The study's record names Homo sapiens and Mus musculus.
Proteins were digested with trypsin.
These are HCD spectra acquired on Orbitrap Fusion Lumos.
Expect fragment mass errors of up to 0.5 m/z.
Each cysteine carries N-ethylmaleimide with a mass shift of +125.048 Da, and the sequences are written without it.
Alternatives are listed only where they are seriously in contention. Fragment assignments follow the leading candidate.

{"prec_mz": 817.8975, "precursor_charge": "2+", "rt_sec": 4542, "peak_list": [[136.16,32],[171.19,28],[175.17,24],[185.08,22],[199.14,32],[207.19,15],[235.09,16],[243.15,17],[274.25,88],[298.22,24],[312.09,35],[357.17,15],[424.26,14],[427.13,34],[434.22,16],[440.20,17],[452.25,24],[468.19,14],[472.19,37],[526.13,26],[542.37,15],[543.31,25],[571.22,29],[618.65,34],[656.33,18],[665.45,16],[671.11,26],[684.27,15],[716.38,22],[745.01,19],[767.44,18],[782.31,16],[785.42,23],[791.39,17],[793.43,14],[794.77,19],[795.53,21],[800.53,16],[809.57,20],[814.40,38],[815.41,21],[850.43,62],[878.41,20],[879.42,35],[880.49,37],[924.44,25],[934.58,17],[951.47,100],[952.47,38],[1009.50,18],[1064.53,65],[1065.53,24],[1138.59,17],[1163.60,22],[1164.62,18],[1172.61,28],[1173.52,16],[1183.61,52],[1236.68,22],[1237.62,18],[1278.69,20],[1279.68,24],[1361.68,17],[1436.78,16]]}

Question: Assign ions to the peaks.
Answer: y1 (175.17); y2 (274.25); y5 (665.45); y6 (793.43); y7 (850.43); y8 (951.47); y9 (1064.53); y10 (1163.60); y11 (1278.69); b2 (357.17); b3 (472.19); b4 (571.22); b5 (684.27); b6 (785.42); b11 (1361.68); b6-H2O (767.44); a4 (543.31); a5 (656.33); y8 13C (952.47); y9 13C (1065.53); y10 13C (1164.62)

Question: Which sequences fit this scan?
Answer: CKDVLTGQEFDVR
Probability: 99%
Alternatives: none found

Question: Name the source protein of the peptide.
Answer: Glycerol-3-phosphate dehydrogenase, mitochondrial (GPD2, P43304, Homo sapiens), residues 270 to 282 (not unique: other genes encoding it, 1).

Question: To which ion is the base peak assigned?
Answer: m/z 951.47, ion y8, the last 8 residues (TGQEFDVR), charge 1+.

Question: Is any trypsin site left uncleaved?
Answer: 1: after K2.